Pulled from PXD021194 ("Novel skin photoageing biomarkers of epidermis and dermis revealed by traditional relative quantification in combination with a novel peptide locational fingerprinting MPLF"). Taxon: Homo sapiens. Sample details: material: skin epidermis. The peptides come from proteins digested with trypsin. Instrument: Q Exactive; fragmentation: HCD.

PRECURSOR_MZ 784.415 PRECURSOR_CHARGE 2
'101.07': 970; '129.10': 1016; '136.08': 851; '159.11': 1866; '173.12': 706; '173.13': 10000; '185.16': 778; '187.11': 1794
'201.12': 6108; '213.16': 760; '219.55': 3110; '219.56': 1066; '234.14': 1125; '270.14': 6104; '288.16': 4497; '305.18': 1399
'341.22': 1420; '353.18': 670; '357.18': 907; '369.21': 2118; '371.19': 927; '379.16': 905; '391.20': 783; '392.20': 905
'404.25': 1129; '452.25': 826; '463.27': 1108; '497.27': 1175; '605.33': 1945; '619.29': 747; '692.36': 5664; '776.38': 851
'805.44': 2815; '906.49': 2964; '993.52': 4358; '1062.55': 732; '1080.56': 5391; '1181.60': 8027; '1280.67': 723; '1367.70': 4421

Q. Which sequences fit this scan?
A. TVSVTSSTISSNVASK (99%)

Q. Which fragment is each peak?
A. {"129.10": "y1-H2O", "159.11": "internal VS-CO", "173.13": "a2", "187.11": "internal VS", "201.12": "b2", "234.14": "y2", "270.14": "b3-H2O", "288.16": "b3", "305.18": "y3", "369.21": "b4-H2O", "404.25": "y4", "605.33": "y6", "692.36": "y7", "805.44": "y8", "906.49": "y9", "993.52": "y10", "1062.55": "y11-H2O", "1080.56": "y11", "1181.60": "y12", "1280.67": "y13", "1367.70": "y14"}

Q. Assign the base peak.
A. m/z 173.13 corresponds to a2, i.e. the first 2 residues (TV), charge 1+, minus CO.

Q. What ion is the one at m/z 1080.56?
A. The peak at m/z 1080.56 belongs to y11, i.e. the last 11 residues (SSTISSNVASK), charge 1+.